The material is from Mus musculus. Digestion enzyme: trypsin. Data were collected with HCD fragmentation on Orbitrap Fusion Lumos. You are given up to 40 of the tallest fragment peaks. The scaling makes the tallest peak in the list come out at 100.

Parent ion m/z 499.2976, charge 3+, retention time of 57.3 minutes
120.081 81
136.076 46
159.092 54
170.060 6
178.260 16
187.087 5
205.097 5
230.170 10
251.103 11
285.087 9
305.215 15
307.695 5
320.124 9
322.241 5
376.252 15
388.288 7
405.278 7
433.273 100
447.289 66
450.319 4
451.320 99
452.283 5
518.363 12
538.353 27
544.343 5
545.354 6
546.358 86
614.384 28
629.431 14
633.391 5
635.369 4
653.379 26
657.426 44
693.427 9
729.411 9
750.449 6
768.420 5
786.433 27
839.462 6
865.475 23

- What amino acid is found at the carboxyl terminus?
  Lysine, i.e. K.

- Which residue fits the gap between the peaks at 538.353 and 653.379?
  Difference 115.026, in line with aspartate (D) (residue mass 115.027).

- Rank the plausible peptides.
  #1 (+304.21)-AAPLWDSK(+304.21) | secure, 99%

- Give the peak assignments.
  159.092 (immonium W), 305.215 (tag ion), 376.252 (b1), 447.289 (b2), 451.320 (y1), 538.353 (y2), 544.343 (b3), 629.431 (a4), 635.369 (y3-H2O), 653.379 (y3), 657.426 (b4), 839.462 (y4)

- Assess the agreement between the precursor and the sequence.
  Expected m/z 499.2970; deviation +1.2 ppm.